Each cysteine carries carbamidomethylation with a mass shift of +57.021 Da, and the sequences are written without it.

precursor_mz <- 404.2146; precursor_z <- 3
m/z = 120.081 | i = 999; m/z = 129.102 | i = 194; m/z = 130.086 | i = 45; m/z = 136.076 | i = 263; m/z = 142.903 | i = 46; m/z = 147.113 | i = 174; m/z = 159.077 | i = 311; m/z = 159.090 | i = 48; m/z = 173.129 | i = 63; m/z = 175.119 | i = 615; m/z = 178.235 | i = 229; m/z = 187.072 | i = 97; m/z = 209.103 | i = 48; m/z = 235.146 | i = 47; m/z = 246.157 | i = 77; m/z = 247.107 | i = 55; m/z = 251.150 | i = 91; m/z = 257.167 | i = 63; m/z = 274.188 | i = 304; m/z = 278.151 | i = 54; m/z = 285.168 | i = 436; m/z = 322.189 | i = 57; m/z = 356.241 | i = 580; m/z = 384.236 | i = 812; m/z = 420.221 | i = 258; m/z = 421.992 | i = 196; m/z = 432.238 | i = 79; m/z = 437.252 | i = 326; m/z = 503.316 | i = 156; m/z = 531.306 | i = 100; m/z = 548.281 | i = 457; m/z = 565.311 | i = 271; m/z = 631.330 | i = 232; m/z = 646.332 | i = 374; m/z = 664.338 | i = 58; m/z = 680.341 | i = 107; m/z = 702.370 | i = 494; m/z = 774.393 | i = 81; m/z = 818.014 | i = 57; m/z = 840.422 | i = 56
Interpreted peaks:
- y1 +R, 175.119
- y2 +V, 274.188
- y3 +Y, 437.252
- y4 +Q, 565.311
- y5 +D, 680.341
- b2 +RQ, 285.168
- b3 +V, 384.236
- b4 +F, 531.306
- b5 +D, 646.332
- b6 +Q, 774.393
- y3-NH3, 420.221
- y4-NH3, 548.281
- a3, 356.241
- imm(F), 120.081
- imm(Y), 136.076
Call: RQVFDQYVR [near certain]
PTMs: none | Chemical formula: C54H83N17O15 | Calculated monoisotopic mass: 1209.6255 Da | Intensity explained: 66% | Bonds covered: 7 of 8 | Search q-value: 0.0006 | Order not fixed by the main ion series: R1-Q2

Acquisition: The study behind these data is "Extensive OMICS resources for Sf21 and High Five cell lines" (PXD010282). Organisms in this study: Spodoptera frugiperda and Trichoplusia ni. Sample details: strain: High Five; material: cells; extract: tryptic peptides, high pH reversed-phase prefractionated; method: MaxQuant Andromeda peak list, HCD FTMS. The protease used was trypsin. Fragment peaks have been charge-reduced to 1+ wherever their charge could be determined.